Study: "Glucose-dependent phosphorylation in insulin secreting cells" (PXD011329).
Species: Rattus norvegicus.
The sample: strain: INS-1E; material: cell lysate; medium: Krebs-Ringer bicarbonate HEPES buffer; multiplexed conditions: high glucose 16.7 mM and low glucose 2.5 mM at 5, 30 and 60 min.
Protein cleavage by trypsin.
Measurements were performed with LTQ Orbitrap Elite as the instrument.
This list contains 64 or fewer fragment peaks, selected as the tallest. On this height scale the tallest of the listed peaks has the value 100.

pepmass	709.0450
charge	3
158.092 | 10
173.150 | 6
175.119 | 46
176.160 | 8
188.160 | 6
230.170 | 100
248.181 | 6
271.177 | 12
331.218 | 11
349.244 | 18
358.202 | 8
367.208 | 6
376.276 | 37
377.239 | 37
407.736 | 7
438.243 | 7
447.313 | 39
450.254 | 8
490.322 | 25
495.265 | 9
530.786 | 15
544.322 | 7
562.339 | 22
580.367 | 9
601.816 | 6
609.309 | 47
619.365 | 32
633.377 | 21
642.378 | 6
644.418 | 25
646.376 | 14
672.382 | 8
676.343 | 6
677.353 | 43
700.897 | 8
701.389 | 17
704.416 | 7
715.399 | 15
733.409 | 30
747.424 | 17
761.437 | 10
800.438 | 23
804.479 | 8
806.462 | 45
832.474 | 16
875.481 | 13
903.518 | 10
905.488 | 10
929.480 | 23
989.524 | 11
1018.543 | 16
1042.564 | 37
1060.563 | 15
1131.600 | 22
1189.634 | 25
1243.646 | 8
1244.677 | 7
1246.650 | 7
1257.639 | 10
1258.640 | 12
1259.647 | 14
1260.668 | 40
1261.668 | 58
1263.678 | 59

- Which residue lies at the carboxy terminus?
  Lysine (K)

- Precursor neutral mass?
  2124.113 Da, the result of (m/z minus 1.00728) times 3.

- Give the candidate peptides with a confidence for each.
  [+229.1629]-YGPVSVADTTGSGAADAK[+229.1629] 0.99

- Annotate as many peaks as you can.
  - 230.170: intact tag
- 376.276: y1
- 447.313: y2
- 450.254: b2
- 562.339: y3
- 633.377: y4
- 646.376: b4
- 704.416: y5
- 715.399: b5-H2O
- 733.409: b5
- 761.437: y6
- 804.479: a6
- 832.474: b6
- 903.518: b7
- 905.488: y8
- 1018.543: b8
- 1259.647: b11-H2O

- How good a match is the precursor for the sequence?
  Computed m/z 709.0441, giving +1.3 ppm error.